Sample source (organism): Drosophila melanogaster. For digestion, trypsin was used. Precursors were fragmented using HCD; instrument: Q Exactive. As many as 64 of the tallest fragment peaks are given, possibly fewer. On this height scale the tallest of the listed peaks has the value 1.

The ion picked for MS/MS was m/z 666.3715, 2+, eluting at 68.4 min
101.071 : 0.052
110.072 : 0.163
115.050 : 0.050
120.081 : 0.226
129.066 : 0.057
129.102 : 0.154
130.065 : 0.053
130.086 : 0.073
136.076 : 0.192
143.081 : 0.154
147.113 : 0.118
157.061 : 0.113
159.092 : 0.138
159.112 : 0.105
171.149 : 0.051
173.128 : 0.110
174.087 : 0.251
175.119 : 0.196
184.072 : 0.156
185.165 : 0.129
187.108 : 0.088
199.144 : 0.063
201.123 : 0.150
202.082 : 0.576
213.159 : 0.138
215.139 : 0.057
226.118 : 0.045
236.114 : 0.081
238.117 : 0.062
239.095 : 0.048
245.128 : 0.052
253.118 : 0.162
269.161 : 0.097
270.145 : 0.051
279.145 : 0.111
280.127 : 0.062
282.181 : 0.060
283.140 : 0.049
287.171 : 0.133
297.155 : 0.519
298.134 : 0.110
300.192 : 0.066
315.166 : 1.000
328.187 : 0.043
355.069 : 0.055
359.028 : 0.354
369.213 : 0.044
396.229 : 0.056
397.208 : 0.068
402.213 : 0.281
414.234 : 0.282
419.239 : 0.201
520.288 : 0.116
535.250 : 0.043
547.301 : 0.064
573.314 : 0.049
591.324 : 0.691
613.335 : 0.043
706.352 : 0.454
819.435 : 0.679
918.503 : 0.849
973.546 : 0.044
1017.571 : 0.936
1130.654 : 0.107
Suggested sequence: NSIVVIDATPFR (0.99)
Elemental formula: C60H98N16O18 | Calculated mass: 1330.7245 Da | Precursor mass error: +3.0 ppm | Intensity explained: 74% | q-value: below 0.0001 | Organism: Drosophila melanogaster | Order not shown by the fragments: N1-S2, P10-F11
Matched peaks:
315.166,b3
1017.571,y9
918.503,y8
591.324,y5
819.435,y7
202.082,b2
297.155,b3-H2O
706.352,y6
414.234,b4
402.213,y3-NH3
174.087,a2
120.081,immonium F
419.239,y3
175.119,y1
184.072,b2-H2O
201.123,int(SI)
213.159,int(IV)
287.171,a3
185.165,int(IV-CO)
520.288,y4
173.128,int(SI-CO)
1130.654,y10
397.208,b4-NH3
300.192,int(SIV)
199.144,int(VV)
282.181,int(SIV-H2O)
245.128,int(PF)
270.145,int(ATP)
171.149,int(VV-CO)
573.314,y5-H2O
328.187,int(VID)